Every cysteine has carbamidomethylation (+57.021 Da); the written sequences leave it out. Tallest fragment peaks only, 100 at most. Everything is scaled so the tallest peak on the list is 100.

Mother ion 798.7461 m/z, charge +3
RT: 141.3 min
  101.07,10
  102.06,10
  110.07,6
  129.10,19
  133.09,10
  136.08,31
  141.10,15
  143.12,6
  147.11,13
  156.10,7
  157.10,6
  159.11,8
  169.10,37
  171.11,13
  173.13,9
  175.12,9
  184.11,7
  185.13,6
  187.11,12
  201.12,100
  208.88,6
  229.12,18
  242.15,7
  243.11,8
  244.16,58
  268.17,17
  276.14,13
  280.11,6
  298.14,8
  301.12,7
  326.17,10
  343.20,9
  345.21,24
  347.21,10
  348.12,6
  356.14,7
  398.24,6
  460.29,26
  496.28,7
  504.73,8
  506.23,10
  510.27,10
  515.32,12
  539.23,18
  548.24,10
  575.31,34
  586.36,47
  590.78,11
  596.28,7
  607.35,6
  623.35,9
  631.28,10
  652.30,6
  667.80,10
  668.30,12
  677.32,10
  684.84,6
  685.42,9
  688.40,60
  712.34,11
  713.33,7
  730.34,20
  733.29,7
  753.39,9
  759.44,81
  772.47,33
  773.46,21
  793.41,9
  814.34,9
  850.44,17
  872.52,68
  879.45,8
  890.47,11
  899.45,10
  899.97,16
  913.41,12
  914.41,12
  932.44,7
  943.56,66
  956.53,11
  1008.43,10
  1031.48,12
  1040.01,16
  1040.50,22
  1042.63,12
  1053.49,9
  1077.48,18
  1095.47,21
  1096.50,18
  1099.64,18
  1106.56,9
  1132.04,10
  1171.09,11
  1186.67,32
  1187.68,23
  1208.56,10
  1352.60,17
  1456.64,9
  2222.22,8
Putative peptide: M[+15.9949]KPEEVYDSISGVALALDLTAR
Estimated probability: 0.99
Precursor error: +0.7 ppm
Cleavages seen: 16 of 21
Protein's organism: Saccharomyces cerevisiae
Precursor neutral mass: 2393.216 Da
Peak assignments: y1 175.12, y3 347.21, y4 460.29, y5 575.31, y6 688.40, y7 759.44, y8 872.52, y9 943.56, y10 1042.63, y11 1099.64, y12 1186.67, b2 276.14, b5 631.28, b6 730.34, b8 1008.43, b8++ 504.73, b9 1095.47, b9++ 548.24, b10 1208.56, b12 1352.60, b4-NH3++ 243.11, b9-H2O++ 539.23, b12-H2O++ 667.80, b12-NH3++ 668.30, immonium E 102.06, immonium Y 136.08
Probable co-eluting peptide: DIPAVNGAIEGDQIVYRDYTDISVAVATPK, 4+, precursor 798.42. Ions: y1 147.11, b2 229.12, y2 244.16, b3 326.17, y3 345.21, y5 515.32, y6 586.36, y7 685.42

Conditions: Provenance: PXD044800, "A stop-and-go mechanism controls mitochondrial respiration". The specimen is from Saccharomyces cerevisiae. Experimental condition: material: mitochondria. Proteins were digested with trypsin. Instrument used: Orbitrap Exploris 480.